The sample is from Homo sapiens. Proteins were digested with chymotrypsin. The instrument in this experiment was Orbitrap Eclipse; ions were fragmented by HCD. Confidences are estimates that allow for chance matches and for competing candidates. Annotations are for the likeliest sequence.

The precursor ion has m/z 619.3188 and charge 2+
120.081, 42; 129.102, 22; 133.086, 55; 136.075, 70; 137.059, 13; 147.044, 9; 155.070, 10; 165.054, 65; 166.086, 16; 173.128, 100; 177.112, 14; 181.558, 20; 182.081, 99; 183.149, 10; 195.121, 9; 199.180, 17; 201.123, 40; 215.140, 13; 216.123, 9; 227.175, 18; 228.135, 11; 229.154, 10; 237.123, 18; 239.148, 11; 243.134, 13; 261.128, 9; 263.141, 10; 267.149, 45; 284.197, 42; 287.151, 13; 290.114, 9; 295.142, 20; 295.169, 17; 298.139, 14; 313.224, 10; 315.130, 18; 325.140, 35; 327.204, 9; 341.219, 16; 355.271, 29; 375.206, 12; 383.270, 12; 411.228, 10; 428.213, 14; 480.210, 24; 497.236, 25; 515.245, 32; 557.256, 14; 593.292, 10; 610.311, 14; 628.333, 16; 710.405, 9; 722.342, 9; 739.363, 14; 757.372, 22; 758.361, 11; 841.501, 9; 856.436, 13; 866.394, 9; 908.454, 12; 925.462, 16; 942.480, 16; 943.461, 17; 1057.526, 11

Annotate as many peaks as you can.
182.081	y1 +Y
295.169	y2 +L
610.311	y5 +EVS
201.123	b2 +SI
515.245	b5 +GQE
628.333	b6 +I
757.372	b7 +E
856.436	b8 +V
943.461	b9 +S
497.236	b5-H2O
739.363	b7-H2O
925.462	b9-H2O
173.128	a2
315.130	int(GQE)
428.213	int(IGQE)
136.075	Imm-Y

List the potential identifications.
SIGQEIEVSLY (99%)

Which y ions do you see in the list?
y1, y2 and y5.

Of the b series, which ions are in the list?
b2, b5, b6, b7, b8 and b9.

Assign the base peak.
m/z 173.128 is identified as a2, representing the first 2 residues (SI), charge 1+, minus CO.

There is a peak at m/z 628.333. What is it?
Peak at m/z 628.333, assigned b6: the first 6 residues (SIGQEI), charge 1+.